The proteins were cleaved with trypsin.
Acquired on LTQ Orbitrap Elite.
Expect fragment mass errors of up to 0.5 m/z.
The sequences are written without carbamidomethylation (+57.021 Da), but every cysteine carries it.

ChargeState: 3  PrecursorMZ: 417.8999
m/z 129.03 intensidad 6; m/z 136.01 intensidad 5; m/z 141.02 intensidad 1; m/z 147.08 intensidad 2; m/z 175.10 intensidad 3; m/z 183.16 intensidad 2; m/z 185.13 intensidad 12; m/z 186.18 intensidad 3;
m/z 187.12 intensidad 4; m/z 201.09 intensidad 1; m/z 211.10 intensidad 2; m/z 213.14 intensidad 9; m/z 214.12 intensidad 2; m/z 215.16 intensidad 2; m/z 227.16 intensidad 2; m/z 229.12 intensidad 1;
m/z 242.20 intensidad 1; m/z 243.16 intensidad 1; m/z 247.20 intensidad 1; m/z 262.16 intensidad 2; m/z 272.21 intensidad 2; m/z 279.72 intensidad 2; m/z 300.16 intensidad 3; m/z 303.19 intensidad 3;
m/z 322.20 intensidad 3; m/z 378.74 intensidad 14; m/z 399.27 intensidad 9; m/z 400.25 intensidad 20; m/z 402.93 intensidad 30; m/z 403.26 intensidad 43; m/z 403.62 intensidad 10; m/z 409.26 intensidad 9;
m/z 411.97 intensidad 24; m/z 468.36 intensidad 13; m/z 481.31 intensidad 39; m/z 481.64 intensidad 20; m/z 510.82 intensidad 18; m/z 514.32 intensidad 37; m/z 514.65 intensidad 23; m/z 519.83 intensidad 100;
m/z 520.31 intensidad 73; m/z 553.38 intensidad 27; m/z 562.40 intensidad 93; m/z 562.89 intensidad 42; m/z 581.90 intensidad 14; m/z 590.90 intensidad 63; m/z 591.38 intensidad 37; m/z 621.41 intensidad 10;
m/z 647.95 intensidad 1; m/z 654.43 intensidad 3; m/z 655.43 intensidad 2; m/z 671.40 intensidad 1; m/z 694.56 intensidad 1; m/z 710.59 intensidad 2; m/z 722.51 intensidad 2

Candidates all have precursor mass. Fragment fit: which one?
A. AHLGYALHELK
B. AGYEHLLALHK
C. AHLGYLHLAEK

It is B, AGYEHLLALHK.

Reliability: 99%
Fragment matches:
562.40	y9++
590.90	y10++
553.38	b10++ or y9-H2O++
411.97	precursor-H2O+++
581.90	y10-H2O++
468.36	y4
129.03	b2
136.01	Y immonium
147.08	y1